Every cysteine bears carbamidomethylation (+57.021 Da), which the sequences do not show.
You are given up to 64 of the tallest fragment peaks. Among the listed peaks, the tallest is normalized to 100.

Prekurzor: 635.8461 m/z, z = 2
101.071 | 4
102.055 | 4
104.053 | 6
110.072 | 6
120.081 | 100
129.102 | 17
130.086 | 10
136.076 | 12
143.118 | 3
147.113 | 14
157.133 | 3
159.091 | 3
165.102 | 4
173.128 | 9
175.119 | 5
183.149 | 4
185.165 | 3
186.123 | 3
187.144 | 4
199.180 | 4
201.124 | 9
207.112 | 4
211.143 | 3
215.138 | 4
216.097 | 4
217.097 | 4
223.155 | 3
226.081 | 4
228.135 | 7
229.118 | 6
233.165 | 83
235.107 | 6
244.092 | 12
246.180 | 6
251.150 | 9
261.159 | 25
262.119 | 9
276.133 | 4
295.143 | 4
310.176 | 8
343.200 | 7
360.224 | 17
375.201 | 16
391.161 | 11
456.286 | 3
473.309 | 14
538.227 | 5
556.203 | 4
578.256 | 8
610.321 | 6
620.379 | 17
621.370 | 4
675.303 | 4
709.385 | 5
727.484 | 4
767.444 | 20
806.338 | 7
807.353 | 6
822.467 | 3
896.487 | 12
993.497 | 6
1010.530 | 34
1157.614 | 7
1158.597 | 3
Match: LFNEFFLNVK
Est. probability: 99%
Alternative assignments: nothing close
Molecular formula: C63H91N13O15; Error: +1.5 ppm; Cleavages seen: 9 of 9; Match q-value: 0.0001; Protein: Cysteine--tRNA ligase, cytoplasmic (PSYICH_LOCUS14905, A0A9P0D4Q2); Location: 447-456; Species: Psylliodes chrysocephalus; Observed mass: 1269.678 Da
Marked peaks:
ion	m/z
Imm-E	102.055
Imm-F	120.081
y1-H2O	129.102
y1-NH3	130.086
y1	147.113
internal NE-CO	216.097
internal NE-H2O	226.081
internal LN	228.135
a2	233.165
internal NE	244.092
y2	246.180
b2	261.159
internal FN	262.119
internal FF	295.143
y3-NH3	343.200
y3	360.224
b3	375.201
internal FNE	391.161
y4-NH3	456.286
y4	473.309
internal FNEF	538.227
y5	620.379
y6	767.444
y7	896.487
y8-NH3	993.497
y8	1010.530
y9	1157.614

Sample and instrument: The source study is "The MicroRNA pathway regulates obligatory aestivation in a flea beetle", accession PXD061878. Organism(s): Psylliodes chrysocephalus. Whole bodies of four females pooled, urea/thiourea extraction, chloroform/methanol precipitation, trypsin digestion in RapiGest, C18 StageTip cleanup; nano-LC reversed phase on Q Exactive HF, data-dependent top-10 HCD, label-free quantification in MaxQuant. The protease here was trypsin. Fragment ions were generated by HCD.